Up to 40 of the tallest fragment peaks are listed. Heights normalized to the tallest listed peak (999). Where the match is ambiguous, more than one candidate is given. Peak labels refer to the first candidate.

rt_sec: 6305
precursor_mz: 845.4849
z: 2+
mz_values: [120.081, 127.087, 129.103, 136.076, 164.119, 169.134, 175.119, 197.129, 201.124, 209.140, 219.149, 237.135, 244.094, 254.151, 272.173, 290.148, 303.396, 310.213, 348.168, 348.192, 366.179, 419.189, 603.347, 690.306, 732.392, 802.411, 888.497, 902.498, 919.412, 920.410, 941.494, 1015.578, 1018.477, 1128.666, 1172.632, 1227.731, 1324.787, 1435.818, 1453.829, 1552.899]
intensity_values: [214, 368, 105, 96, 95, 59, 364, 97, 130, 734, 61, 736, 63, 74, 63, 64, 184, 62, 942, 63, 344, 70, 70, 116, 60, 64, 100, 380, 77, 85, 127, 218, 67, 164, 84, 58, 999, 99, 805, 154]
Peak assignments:
175.119,y1 +R
290.148,y2 +D
603.347,y5 +SII
732.392,y6 +E
902.498,y8 +GI
1015.578,y9 +L
1128.666,y10 +L
1227.731,y11 +V
1324.787,y12 +P
1453.829,y13 +E
1552.899,y14 +V
237.135,b2 +HV
366.179,b3 +E
1435.818,y13-18
348.168,b3-18
209.140,a2
169.134,int(PV-28)
197.129,int(PV)
201.124,int(SI)
310.213,int(PVL)
Proposed peptides:
#1 HVEPVLLGIESIIDR [high]
Theoretical neutral mass: 1688.9461 Da
Precursor error: +5.4 ppm
Bond coverage: 11 of 14
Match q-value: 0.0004
Protein match: 2-phosphoglycerate kinase (pgk2, Q6LXC1)
Protein positions: 177-191
Residues whose order the peaks leave open: G8-I9, S11-I13

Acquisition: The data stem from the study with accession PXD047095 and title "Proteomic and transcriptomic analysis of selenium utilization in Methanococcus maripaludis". Organism of origin: Methanococcus maripaludis. The sample: strain: JJ (DSM 2067); genome: CP026606; material: cells; medium: McSe medium. Proteolysis: trypsin. Fragmentation: HCD; instrument: Q Exactive.